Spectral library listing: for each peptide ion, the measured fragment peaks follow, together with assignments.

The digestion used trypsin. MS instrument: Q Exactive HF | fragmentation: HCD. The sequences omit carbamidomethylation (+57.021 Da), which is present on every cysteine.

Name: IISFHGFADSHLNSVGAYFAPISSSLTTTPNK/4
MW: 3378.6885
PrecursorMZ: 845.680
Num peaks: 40
120.081 999 immonium F
129.102 143 y1-H2O
130.086 78 y1-NH3
136.075 674 immonium Y
147.112 80 y1
183.149 441 PI-CO internal
211.143 143 PI internal
212.102 84 PN internal
217.133 81
261.155 79 y2
280.165 84 PIS-H2O internal
298.175 122 PIS internal
358.207 416 y3
459.255 112 y4
623.335 145 y12^2+
661.350 194 y6
663.330 82 b12^2+
720.356 109 b13^2+
754.864 145 b14-H2O^2+
763.869 153 b14^2+
804.398 142 b15-H2O^2+
813.403 95 b15^2+
841.914 278 b16^2+
842.413 315 b16^2+ 13C
853.402 78
854.407 127
861.459 115 y8
863.435 80
868.916 78 b17-NH3^2+
877.433 756 b17^2+
924.443 77
925.439 94
944.969 167
948.495 139 y9
958.964 486 b18^2+
1032.497 215 b19^2+
1035.529 539 y10
1068.016 304 b20^2+
1148.610 111 y11
1245.660 341 y12
Conf.: very high

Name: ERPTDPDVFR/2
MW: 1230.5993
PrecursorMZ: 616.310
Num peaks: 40
120.081 71 immonium F
124.039 82
129.103 88
155.118 112
158.093 82 y1-NH3
175.119 448 y1
183.113 74
200.140 783
211.108 86
228.135 280
269.125 333 b2-NH3
286.151 202 b2
302.123 103
304.162 110
305.161 92 y2-NH3
314.135 87 PTD internal
334.106 75
415.166 67
421.256 348 y3
441.221 179
470.719 168
474.238 64
502.719 133
544.867 77
551.787 250 y9^2+
562.876 64
572.260 271
599.280 707 b5
607.303 94 p-H2O^2+
607.805 112 p-H2O^2+ 13C
633.337 999 y5
671.331 194
796.811 77
800.370 194
811.359 258 b7
883.409 90
940.432 682
946.467 382 y8
1004.429 293
1095.816 68
Conf.: very high